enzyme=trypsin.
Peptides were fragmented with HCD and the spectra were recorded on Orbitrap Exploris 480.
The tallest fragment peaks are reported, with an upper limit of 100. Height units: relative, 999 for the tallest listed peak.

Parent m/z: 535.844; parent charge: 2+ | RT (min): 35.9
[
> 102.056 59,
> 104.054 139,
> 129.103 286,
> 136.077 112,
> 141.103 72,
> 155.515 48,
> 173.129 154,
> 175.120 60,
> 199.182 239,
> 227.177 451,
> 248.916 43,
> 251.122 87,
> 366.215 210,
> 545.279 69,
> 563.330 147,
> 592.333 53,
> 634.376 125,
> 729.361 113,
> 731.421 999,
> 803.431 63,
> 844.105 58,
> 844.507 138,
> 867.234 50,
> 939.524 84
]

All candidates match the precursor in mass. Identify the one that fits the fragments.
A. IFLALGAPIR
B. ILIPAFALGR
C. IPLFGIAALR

ILIPAFALGR (B).

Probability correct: 0.99
Peak annotations: y1 at 175.120; a2 at 199.182; b2 at 227.177; y7++ at 366.215; y5 at 563.330; y6 at 634.376; y7 at 731.421; y8 at 844.507